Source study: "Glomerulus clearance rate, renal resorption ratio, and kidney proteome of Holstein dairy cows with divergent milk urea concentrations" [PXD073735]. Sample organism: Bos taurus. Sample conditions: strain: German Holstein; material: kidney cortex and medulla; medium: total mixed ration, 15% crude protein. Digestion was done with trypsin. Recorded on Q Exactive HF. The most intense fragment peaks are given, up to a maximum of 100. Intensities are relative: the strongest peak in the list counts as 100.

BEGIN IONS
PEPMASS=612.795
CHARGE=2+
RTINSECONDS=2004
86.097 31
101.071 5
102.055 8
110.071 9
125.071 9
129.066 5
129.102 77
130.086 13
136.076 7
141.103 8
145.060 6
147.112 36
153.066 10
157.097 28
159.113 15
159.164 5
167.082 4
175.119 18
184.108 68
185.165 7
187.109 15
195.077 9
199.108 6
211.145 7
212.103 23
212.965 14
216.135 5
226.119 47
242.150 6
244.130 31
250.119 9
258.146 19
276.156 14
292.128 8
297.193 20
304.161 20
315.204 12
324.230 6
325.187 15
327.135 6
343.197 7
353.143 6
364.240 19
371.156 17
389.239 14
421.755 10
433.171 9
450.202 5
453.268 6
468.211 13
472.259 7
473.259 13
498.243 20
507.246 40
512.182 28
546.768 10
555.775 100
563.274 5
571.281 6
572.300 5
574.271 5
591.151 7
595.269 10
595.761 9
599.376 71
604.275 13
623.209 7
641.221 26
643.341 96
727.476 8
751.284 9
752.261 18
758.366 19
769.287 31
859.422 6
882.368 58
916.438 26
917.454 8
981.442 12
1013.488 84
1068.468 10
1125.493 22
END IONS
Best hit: NPPGTDPLEER - 0.99
Modifications: none | Intensity explained: 40% | Backbone bonds with an ion: 8 of 10 | Measured neutral mass: 1223.575 Da | Order not shown by the fragments: P7-E9
Explained peaks: 86.097 [L/I immonium] | 102.055 [E immonium] | 175.119 [y1] | 184.108 [a2] | 195.077 [b2-NH3] | 212.103 [b2] | 292.128 [b3-NH3] | 304.161 [y2] | 371.156 [int(PGTD)] | 450.202 [b5-NH3] | 468.211 [int(PPGTD)] | 498.243 [y9-H2O^2] | 507.246 [y9^2] | 546.768 [y10-H2O^2] | 555.775 [y10^2] | 643.341 [y5] | 758.366 [y6] | 859.422 [y7] | 916.438 [y8] | 1013.488 [y9]